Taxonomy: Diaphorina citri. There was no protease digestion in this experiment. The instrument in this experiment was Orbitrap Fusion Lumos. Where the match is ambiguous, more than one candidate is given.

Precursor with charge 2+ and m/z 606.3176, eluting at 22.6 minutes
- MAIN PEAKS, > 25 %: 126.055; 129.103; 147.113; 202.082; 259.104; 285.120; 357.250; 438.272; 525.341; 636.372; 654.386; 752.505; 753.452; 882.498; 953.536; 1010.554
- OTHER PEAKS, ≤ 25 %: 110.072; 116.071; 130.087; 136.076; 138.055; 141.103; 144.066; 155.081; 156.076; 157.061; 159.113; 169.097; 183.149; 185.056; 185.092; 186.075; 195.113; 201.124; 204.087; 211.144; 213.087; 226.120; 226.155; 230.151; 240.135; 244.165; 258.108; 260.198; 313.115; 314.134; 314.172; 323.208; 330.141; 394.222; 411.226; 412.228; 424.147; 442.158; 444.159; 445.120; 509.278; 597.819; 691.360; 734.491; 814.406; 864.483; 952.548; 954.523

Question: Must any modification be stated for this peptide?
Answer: No.

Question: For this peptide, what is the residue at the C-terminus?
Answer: Lysine, K.

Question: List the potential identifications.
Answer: SNGAEVEPAPIK
Confidence: very high
Lower-ranked matches: none in contention

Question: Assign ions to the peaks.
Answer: 129.103 -> y1-H2O; 525.341 -> y5; 882.498 -> y8; 357.250 -> y3; 1010.554 -> y10; 753.452 -> y7; 259.104 -> b3; 202.082 -> b2; 654.386 -> y6; 147.113 -> y1; 636.372 -> y6-H2O; 953.536 -> y9; 169.097 -> int PA; 313.115 -> b4-NH3; 864.483 -> y8-H2O; 185.056 -> b2-NH3; 130.087 -> y1-NH3; 260.198 -> y2; 141.103 -> int PA-CO; 258.108 -> int GAE; 183.149 -> int PI-CO; 330.141 -> b4; 442.158 -> b5-NH3; 211.144 -> int PI

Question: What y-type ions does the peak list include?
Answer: y1, y2, y3, y5, y6, y7, y8, y9 and y10.